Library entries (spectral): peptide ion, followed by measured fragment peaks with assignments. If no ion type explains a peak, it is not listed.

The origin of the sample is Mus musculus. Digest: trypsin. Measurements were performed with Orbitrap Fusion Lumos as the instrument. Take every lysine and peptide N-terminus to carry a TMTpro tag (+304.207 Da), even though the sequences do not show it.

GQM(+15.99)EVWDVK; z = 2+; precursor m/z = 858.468
305.214(40) <whole tag>
362.236(39) <b1>
451.320(88) <y1>
462.300(24) <a2>
490.294(43) <b2>
550.388(100) <y2>
573.332(12) <b3-CH4SO>
637.327(7) <b3>
665.415(49) <y3>
702.374(43) <b4-CH4SO>
766.372(24) <b4>
801.442(48) <b5-CH4SO>
826.467(19) <prec-CH4SO 2+>
837.445(11) <a5>
851.491(43) <y4>
865.442(21) <b5>
950.564(16) <y5>
987.519(13) <b6-CH4SO>
1102.548(45) <b7-CH4SO>
1162.642(7) <y7-CH4SO>
1166.545(17) <b7>
1201.620(14) <b8-CH4SO>
Confidence in the match: very strong

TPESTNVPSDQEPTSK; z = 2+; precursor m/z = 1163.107
305.214(22) <whole tag>
378.267(17) <a1>
406.261(100) <b1>
451.318(34) <y1>
538.352(22) <y2>
628.293(15) <int. PESTNV>
632.357(23) <b3>
719.385(9) <b4>
736.452(98) <y4>
820.438(9) <b5>
865.490(15) <y5>
916.471(10) <b6-H2O>
934.482(62) <b6>
993.555(14) <y6>
1005.554(14) <a7>
1015.544(9) <b7-H2O>
1033.550(49) <b7>
1292.666(65) <y9>
Confidence in the match: very strong

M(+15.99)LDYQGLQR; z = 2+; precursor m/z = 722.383
158.092(4) <y1-NH3>
175.119(25) <y1>
286.151(12) <y2-NH3>
299.172(2) <int. QGL>
303.178(7) <y2>
305.214(9) <whole tag>
349.151(3) <int. YQG>
416.262(3) <y3>
452.251(6) <b1>
456.257(3) <y4-NH3>
473.283(6) <y4>
501.336(3) <b2-CH4SO>
584.315(3) <y5-NH3>
601.342(5) <y5>
616.363(35) <b3-CH4SO>
680.361(12) <b3>
747.379(5) <y6-NH3>
764.405(100) <y6>
779.425(6) <b4-CH4SO>
843.424(4) <b4>
862.407(2) <y7-NH3>
879.431(8) <y7>
907.484(7) <b5-CH4SO>
964.506(14) <b6-CH4SO>
971.483(3) <b5>
992.515(15) <y8>
1028.506(6) <b6>
1077.588(5) <b7-CH4SO>
1141.588(3) <b7>
Confidence in the match: very strong

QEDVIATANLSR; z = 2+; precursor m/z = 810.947
158.092(13) <y1-NH3>
175.118(70) <y1>
245.123(13) <y2-NH3>
262.150(13) <y2>
305.213(43) <whole tag>
375.234(11) <y3>
433.272(58) <b1>
472.250(23) <y4-NH3>
489.277(13) <y4>
560.314(14) <y5>
562.314(23) <b2>
661.361(21) <y6>
677.340(100) <b3>
732.397(30) <y7>
748.414(9) <a4>
776.409(84) <b4>
845.481(28) <y8>
889.492(50) <b5>
944.548(88) <y9>
960.529(23) <b6>
1043.565(12) <b7-H2O>
1059.576(25) <y10>
1188.617(24) <y11>
Confidence in the match: very strong

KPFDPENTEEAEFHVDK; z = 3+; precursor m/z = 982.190
110.071(17) <Imm-H>
305.215(27) <whole tag>
369.263(16) <b1 2+>
401.741(8) <y4 2+>
451.322(57) <y1>
475.280(6) <y5 2+>
566.350(67) <y2>
665.419(48) <y3>
709.527(11) <a1>
737.520(80) <b1>
802.478(37) <y4>
898.475(8) <b10 2+>
924.953(8) <y13 2+>
949.548(17) <y5>
998.516(8) <b12 2+>
1078.592(8) <y6>
1096.671(100) <b4>
1149.626(7) <y7>
1848.906(9) <y13>
2143.091(6) <b13>
Confidence in the match: very strong